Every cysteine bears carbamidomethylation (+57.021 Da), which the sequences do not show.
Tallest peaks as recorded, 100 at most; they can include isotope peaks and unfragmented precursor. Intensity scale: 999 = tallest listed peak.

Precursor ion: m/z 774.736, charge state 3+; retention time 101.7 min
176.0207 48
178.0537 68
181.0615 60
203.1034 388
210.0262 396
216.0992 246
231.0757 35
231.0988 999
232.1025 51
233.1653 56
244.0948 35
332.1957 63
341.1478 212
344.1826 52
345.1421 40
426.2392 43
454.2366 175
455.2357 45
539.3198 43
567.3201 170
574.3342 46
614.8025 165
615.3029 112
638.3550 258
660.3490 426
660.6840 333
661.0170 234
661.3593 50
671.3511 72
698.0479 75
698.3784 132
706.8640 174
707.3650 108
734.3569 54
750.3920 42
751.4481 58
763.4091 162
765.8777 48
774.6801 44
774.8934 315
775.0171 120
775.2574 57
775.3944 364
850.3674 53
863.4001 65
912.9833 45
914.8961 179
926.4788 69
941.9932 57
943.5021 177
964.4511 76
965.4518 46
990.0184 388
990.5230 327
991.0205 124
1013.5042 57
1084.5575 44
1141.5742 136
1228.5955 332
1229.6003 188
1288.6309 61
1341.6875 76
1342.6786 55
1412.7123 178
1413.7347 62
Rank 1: TELPGGELLAISGASGAHAATAAEK
Probability: 0.90
Theoretical neutral mass: 2321.1863 Da | Matched intensity: 65% | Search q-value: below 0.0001 | Observed mass: 2321.186 Da | Order not shown by the fragments: T1-E2, P4-G5, G6-L8, G16-K25
Peak annotations: 203.1034 is a2 | 216.0992 is int(SGA) | 231.0988 is b2 | 232.1025 is b2 isotope | 244.0948 is int(GGE) | 341.1478 is int(PGGE) | 344.1826 is b3 | 567.3201 is int(PGGELL) | 614.8025 is y14++ | 615.3029 is y14++ isotope | 660.3490 is y22+++ | 660.6840 is y22+++ isotope | 661.0170 is y22+++ 2nd isotope | 671.3511 is y15++ | 698.0479 is y23+++ | 698.3784 is y23+++ isotope | 706.8640 is y16++ | 707.3650 is y16++ isotope | 763.4091 is y17++ | 912.9833 is y20++ | 926.4788 is y10 | 990.0184 is y22++ | 990.5230 is y22++ isotope | 991.0205 is y22++ 2nd isotope | 1013.5042 is y11 | 1084.5575 is y12 | 1141.5742 is y13 | 1228.5955 is y14 | 1229.6003 is y14 isotope | 1341.6875 is y15 | 1412.7123 is y16

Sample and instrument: Protease for the digest: trypsin. The peptides were measured on Q Exactive.